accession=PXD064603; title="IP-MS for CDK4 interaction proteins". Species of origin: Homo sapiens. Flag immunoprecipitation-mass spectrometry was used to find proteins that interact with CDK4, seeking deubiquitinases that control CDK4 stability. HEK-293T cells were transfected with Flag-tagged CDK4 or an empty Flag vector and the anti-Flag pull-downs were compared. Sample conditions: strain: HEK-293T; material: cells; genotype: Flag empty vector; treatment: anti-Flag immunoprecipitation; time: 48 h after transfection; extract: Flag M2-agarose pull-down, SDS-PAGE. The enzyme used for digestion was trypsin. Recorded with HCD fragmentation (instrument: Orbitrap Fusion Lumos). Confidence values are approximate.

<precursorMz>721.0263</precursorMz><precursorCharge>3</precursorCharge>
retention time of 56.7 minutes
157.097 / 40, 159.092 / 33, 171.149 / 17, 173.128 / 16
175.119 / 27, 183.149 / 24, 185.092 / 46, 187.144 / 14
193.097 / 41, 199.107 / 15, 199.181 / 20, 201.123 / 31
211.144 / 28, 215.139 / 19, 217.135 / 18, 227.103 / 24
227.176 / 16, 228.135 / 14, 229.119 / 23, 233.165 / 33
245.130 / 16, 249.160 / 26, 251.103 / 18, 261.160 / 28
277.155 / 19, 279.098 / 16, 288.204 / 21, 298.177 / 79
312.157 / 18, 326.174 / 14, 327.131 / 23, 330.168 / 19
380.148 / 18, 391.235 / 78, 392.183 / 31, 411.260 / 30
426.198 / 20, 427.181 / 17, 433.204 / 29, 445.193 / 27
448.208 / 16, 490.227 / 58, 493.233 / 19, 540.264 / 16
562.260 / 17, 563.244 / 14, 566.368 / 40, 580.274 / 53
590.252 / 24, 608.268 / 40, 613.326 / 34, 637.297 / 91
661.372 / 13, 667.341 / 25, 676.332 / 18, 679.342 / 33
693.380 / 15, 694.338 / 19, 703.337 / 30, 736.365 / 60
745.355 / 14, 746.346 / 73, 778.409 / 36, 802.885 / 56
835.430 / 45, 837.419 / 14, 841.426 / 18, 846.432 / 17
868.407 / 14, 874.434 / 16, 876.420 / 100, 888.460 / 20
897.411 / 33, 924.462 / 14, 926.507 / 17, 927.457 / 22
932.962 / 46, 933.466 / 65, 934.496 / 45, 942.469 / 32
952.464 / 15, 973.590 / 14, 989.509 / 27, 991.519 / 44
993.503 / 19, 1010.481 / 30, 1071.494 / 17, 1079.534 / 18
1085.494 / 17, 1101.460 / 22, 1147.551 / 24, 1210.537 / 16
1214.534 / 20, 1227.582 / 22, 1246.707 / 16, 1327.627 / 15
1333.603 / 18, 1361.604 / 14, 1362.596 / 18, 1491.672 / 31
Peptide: GMSLNLEPDNVGVVVFGND[Carbamidomethyl]K
Est. probability: 0.35
Peak assignments:
433.204,y(3)
490.227,y(4)
637.297,y(5)
736.365,y(6)
835.430,y(7)
934.496,y(8)
991.519,y(9)
745.355,b(7)
1071.494,b(10)
1227.582,b(12)
1210.537,b(12)-NH3